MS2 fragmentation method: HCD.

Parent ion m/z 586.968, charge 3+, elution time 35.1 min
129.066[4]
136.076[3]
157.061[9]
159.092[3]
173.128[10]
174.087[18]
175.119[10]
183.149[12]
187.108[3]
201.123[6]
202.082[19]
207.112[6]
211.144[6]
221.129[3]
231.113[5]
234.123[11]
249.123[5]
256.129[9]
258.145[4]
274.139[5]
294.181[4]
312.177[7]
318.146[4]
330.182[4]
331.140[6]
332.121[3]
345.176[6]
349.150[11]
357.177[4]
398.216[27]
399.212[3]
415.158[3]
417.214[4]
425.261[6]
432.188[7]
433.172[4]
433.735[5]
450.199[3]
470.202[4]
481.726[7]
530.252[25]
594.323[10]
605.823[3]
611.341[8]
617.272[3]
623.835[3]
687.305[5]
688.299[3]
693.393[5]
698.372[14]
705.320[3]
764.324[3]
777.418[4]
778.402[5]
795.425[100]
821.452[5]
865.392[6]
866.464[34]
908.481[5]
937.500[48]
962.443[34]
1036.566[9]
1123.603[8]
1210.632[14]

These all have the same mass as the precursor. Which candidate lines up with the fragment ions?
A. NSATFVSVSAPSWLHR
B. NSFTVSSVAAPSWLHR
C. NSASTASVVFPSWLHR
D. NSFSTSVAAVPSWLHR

Answer: B
Count the b and y ions that match: 10 for A, 17 for B, 8 for C and 11 for D.

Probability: 99%
Peak annotations:
y6 795.43
y8 937.50
y7 866.46
y6++ 398.22
b2 202.08
a2 174.09
y5 698.37
y11 1210.63
b3 349.15
internal TV-CO 173.13
y1 175.12
y9 1036.57
internal APS 256.13
y10 1123.60
y4 611.34
b4-H2O 432.19
y2 312.18
y3 425.26
internal TV 201.12
b3-H2O 331.14
internal SSVA 345.18
y7++ 433.74
internal VSS 274.14
internal FT-H2O 231.11
internal FT 249.12
y6-NH3 778.40
internal SVA 258.15
b4-NH3 433.17
y6-H2O 777.42
internal FT-CO 221.13
y11++ 605.82
internal VS 187.11
immonium W 159.09
b3-NH3 332.12
b4 450.20
b7-H2O 705.32